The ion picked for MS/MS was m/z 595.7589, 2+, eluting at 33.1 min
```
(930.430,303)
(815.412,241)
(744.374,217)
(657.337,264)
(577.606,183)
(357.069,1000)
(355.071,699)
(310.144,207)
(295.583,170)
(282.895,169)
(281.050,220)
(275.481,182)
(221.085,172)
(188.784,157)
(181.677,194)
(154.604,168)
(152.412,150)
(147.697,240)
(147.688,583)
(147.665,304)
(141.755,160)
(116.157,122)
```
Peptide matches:
1) MEDASAENPAR (high, 90%)
Modifications: none; Elemental formula: C46H75N15O20S; Precursor error: -0.1 ppm; Explained intensity: 17%; Observed mass: 1189.503 Da; Order taken from the database: M1-E2, A6-R11
Peak labels:
```
(930.430,303) y9
(815.412,241) y8
(744.374,217) y7
(657.337,264) y6
(577.606,183) none
(357.069,1000) none
(355.071,699) none
(310.144,207) none
(295.583,170) none
(282.895,169) none
(281.050,220) none
(275.481,182) none
(221.085,172) none
(188.784,157) none
(181.677,194) none
(154.604,168) none
(152.412,150) none
(147.697,240) none
(147.688,583) none
(147.665,304) none
(141.755,160) none
(116.157,122) none
```

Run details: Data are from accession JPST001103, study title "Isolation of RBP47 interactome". The sample material stems from Arabidopsis thaliana. Recorded for this sample: material: leaf; extract: anti-GFP immunoprecipitate, on-bead tryptic digest. The enzyme used for digestion was trypsin. Spectra were acquired on LTQ Orbitrap.